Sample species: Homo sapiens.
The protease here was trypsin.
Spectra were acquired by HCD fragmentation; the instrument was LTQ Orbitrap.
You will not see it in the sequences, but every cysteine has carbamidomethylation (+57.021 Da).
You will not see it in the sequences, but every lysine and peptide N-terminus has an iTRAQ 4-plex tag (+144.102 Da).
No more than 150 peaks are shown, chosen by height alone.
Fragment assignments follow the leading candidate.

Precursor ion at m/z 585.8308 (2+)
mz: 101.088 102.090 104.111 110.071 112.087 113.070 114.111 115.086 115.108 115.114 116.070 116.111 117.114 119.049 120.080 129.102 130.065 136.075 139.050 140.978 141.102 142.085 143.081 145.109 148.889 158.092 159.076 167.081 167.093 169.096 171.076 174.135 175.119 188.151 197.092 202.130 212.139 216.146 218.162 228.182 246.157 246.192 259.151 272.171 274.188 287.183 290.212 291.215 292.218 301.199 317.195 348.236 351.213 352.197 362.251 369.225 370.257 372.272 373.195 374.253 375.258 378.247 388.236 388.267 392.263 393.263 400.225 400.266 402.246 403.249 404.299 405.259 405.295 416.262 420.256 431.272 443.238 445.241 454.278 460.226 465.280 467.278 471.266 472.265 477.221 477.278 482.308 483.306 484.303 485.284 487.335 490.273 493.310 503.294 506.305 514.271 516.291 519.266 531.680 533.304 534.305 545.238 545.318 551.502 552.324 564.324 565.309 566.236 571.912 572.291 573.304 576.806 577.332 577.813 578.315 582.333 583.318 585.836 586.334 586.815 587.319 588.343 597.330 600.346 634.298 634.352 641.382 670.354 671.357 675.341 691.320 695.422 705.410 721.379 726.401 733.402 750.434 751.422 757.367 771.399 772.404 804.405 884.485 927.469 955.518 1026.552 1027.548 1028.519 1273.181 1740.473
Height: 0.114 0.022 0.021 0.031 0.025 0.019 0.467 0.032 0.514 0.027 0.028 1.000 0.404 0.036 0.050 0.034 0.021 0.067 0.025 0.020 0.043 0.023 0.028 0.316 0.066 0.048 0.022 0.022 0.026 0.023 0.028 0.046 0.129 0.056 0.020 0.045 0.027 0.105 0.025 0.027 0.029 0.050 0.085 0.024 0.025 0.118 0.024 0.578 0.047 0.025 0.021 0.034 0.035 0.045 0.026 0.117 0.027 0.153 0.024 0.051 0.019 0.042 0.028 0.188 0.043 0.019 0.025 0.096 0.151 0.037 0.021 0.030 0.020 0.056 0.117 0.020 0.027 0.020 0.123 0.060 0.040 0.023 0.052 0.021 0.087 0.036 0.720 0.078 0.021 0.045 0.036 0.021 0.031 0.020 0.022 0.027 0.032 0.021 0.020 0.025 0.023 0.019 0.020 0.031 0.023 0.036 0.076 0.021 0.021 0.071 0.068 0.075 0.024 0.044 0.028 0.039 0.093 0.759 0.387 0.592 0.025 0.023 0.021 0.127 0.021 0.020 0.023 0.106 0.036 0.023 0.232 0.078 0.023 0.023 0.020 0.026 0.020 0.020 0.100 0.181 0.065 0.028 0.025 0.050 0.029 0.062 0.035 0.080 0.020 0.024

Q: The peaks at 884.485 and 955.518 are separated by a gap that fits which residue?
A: The residue matching the gap of 71.033 is alanine (A), residue mass 71.037.

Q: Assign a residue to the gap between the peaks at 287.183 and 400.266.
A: Observed 113.083, residue mass 113.084, matched to leucine or isoleucine (L/I).

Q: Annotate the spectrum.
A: {"114.111": "tag reporter", "115.108": "tag reporter", "115.114": "tag reporter", "116.111": "tag reporter", "117.114": "tag reporter", "136.075": "imm. Y", "145.109": "intact tag", "188.151": "a_1", "216.146": "b_1", "274.188": "y_1-NH3", "287.183": "b_2", "291.215": "y_1", "292.218": "y_1 isotope", "372.272": "a_3", "400.266": "b_3", "402.246": "y_2-H2O", "403.249": "y_2-H2O isotope", "420.256": "y_2", "565.309": "y_3-H2O", "583.318": "y_3", "585.836": "p 2+", "586.334": "p 2+ isotope", "588.343": "b_5", "670.354": "y_4", "671.357": "y_4 isotope", "733.402": "b_6-H2O", "771.399": "y_5", "772.404": "y_5 isotope", "884.485": "y_6", "955.518": "y_7"}

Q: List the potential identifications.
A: AAITSYEK
Confidence: 0.99

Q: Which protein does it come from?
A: High affinity immunoglobulin epsilon receptor subunit gamma (FCER1G, P30273), residues 53 to 60.

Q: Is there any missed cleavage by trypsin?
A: No.